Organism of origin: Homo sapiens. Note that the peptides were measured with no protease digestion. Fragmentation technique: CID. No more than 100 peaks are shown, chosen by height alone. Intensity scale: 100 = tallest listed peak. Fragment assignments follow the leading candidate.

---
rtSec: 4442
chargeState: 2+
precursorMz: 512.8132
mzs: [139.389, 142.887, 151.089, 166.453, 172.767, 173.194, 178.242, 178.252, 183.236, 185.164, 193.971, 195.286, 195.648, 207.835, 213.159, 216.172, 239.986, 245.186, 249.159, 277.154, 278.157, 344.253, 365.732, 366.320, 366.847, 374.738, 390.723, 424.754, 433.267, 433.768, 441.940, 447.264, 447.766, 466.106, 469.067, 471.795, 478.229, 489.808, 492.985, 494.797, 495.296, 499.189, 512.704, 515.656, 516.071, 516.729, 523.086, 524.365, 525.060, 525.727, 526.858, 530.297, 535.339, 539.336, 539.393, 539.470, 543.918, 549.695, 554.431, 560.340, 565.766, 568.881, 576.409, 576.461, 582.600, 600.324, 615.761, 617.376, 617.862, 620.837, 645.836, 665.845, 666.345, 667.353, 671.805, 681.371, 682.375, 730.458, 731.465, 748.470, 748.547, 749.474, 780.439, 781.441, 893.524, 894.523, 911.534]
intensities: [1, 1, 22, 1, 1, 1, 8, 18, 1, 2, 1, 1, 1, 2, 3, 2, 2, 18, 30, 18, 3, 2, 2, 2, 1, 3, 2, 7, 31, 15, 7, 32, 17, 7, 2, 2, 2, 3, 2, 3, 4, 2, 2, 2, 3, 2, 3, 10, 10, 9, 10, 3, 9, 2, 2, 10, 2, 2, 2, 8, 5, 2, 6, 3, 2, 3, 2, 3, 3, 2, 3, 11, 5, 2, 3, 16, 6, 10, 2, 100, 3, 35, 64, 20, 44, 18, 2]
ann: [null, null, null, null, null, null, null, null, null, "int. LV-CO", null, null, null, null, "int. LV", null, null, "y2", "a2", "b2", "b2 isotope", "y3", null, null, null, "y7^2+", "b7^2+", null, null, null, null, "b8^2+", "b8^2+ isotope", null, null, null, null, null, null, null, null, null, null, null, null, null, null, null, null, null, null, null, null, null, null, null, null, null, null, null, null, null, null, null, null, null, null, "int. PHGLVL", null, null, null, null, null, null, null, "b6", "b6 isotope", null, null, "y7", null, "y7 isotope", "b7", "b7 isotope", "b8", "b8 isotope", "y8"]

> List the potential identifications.
IYPHGLVLL, confident, 99%

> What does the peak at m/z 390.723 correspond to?
The annotation at m/z 390.723 is b7^2+, which stands for the first 7 residues (IYPHGLV), charge 2+.